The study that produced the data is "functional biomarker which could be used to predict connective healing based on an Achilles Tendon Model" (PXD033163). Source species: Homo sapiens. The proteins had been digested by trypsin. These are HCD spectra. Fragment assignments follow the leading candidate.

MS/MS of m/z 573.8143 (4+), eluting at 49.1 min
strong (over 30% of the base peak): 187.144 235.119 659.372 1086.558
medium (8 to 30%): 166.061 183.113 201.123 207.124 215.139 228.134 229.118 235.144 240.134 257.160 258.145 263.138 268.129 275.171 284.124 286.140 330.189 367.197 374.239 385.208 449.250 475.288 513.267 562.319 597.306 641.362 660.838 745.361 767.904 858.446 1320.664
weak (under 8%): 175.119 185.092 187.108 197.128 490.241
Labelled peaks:
y2 +QK: 275.17
y3 +V: 374.24
y4 +T: 475.29
y5 +S: 562.32
y6 +P: 659.37
y6^2+: 330.19
b2 +TL: 215.14
b4 +PH: 449.25
b11^2+: 597.31
b14^2+ +ILD: 767.90
y2-H2O: 257.16
y2-NH3: 258.15
y6-H2O: 641.36
b2-H2O: 197.13
a2: 187.14
TV-H2O internal: 183.11
PS internal: 185.09
TV internal: 201.12
PH-CO internal: 207.12
NL internal: 228.13
LD internal: 229.12
PH internal: 235.12
PST-H2O internal: 268.13
GPE internal: 284.12
PST internal: 286.14
VPST internal: 385.21
PSTVQ internal: 513.27
Top candidate: TLPHPNLHGPEILDVPSTVQK - 90%
Monoisotopic mass: 2291.2274 Da; Share of listed intensity explained: 75%; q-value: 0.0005; Taxon: Homo sapiens; Precursor neutral mass: 2291.228 Da; Residues the ladder does not order: T1-L2, P3-H4, P5-E11, I12-D14, Q20-K21